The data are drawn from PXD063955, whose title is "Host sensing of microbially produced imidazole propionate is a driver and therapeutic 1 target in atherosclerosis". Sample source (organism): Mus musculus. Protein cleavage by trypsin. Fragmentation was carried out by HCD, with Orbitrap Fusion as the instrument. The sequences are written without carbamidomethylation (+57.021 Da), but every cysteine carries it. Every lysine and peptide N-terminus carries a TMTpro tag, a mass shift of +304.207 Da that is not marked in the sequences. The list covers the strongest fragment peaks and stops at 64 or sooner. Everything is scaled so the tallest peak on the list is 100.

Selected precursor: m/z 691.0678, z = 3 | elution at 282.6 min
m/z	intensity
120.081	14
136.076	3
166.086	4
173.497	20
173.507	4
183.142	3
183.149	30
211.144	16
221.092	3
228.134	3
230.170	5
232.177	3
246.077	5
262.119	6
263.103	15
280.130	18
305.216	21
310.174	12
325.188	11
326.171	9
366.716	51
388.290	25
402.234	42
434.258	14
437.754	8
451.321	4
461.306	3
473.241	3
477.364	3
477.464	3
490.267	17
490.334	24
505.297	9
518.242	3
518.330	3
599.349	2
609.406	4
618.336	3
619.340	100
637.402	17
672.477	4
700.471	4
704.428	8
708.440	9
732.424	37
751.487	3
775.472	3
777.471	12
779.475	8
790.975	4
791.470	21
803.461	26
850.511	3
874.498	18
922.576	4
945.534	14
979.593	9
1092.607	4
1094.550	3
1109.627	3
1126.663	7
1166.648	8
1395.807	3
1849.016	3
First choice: EANLAAAFGKPINF [0.99]
Chemical formula: C84[13C]14H153N19[15N]4O25 | Monoisotopic mass: 2070.1759 Da | Precursor mass error: +2.7 ppm | Cleavages seen: 12 of 13 | Protein: Dihydrolipoyl dehydrogenase, mitochondrial (Dld, O08749) | Observed mass: 2070.182 Da
Ion assignments:
120.081	14	imm F
136.076	3	?
166.086	4	y1
173.497	20	?
173.507	4	?
183.142	3	?
183.149	30	internal-PI-CO
211.144	16	internal-PI
221.092	3	?
228.134	3	internal-NL
230.170	5	?
232.177	3	?
246.077	5	?
262.119	6	y2-H2O
263.103	15	y2-NH3
280.130	18	y2
305.216	21	tag ion
310.174	12	?
325.188	11	internal-PIN
326.171	9	?
366.716	51	?
388.290	25	?
402.234	42	?
434.258	14	b1
437.754	8	?
451.321	4	?
461.306	3	?
473.241	3	y4-NH3
477.364	3	?
477.464	3	?
490.267	17	y4
490.334	24	internal-GK
505.297	9	b2
518.242	3	?
518.330	3	?
599.349	2	y8^2
609.406	4	?
618.336	3	?
619.340	100	b3
637.402	17	internal-FGK
672.477	4	?
700.471	4	internal-GKPI
704.428	8	a4
708.440	9	internal-AFGK
732.424	37	b4
751.487	3	?
775.472	3	?
777.471	12	?
779.475	8	?
790.975	4	?
791.470	21	b10^2
803.461	26	b5
850.511	3	?
874.498	18	b6
922.576	4	y5
945.534	14	b7
979.593	9	y6
1092.607	4	b8
1094.550	3	?
1109.627	3	y7-NH3
1126.663	7	y7
1166.648	8	?
1395.807	3	?
1849.016	3	?